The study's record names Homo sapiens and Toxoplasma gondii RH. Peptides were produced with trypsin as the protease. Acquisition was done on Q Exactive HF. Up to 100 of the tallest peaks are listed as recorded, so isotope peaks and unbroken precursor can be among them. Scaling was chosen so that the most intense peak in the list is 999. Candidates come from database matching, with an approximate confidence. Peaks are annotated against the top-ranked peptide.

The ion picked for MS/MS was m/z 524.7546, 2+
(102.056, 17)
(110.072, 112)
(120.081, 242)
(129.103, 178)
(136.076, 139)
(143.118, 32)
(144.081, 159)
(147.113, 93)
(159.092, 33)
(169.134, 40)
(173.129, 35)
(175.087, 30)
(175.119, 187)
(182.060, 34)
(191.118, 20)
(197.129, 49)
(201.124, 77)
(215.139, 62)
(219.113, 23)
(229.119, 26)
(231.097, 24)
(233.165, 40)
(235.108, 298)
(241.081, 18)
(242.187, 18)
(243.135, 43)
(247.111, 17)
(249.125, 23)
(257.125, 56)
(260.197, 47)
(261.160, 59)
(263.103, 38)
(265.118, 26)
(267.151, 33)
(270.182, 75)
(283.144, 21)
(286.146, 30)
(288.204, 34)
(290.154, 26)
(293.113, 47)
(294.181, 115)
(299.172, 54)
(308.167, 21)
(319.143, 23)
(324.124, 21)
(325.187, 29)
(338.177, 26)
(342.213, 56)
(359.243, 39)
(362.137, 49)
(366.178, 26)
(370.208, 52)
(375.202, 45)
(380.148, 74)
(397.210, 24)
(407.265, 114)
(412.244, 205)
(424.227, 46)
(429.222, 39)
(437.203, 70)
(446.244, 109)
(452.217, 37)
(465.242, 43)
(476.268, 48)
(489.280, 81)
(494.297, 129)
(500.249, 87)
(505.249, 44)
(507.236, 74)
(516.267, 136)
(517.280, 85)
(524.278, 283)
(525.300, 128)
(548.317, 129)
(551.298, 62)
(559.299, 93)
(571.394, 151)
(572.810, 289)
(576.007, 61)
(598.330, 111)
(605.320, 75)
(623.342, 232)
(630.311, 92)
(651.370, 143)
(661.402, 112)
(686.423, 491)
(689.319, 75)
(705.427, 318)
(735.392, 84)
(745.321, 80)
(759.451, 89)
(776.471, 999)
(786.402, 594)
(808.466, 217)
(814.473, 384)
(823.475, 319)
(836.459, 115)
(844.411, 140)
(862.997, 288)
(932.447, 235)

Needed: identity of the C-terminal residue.
Lysine, K.

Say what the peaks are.
102.06 immonium E | 120.08 immonium F | 129.10 y1-H2O | 136.08 immonium Y | 147.11 y1 | 235.11 a2 | 263.10 b2 | 294.18 y2 | 407.27 y3 | 494.30 y4 | 623.34 y5 | 786.40 y6

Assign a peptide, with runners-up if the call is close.
DFYESLFK [firm, 99%]

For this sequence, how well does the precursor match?
The mass error is +3.2 ppm, as the calculated m/z is 524.7529.